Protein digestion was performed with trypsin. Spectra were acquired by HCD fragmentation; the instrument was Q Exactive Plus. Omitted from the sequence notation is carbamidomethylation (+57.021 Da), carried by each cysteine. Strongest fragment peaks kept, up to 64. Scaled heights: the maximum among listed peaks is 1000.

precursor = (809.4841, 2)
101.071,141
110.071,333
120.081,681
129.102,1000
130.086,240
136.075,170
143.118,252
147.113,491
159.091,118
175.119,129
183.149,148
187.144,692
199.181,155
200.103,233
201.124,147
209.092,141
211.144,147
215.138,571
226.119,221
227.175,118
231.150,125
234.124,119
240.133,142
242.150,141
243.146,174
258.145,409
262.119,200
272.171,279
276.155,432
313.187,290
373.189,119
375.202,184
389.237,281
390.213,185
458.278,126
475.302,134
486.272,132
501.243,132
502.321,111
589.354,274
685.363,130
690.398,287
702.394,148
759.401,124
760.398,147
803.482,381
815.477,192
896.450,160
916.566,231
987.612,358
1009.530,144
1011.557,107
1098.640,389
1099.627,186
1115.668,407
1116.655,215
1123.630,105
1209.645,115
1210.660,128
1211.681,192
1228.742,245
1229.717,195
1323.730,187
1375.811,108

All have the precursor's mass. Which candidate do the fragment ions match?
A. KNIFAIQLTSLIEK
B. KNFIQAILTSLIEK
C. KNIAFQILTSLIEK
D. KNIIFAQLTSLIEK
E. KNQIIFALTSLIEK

The answer is KNFIQAILTSLIEK, option B.

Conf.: 0.99
Fragment matches: Imm-Q (101.071); Imm-F (120.081); y1-H2O (129.102); y1-NH3 (130.086); y1 (147.113); int(LT-CO) (187.144); int(IL-CO) (199.181); int(QA) (200.103); int(SL) (201.124); int(LT) (215.138); b2-NH3 (226.119); int(IL) (227.175); int(NF-CO) (234.124); int(IQ) (242.150); b2 (243.146); y2-H2O (258.145); int(NF) (262.119); y2 (276.155); int(IQA) (313.187); b3-NH3 (373.189); int(NFI) (375.202); y3 (389.237); b3 (390.213); b4-NH3 (486.272); y4 (502.321); y5 (589.354); b6-NH3 (685.363); y6 (690.398); b6 (702.394); y7 (803.482); b7 (815.477); y8 (916.566); y9 (987.612); b10-H2O (1098.640); b10-NH3 (1099.627); y10 (1115.668); b10 (1116.655); y11 (1228.742); b11 (1229.717); y12 (1375.811)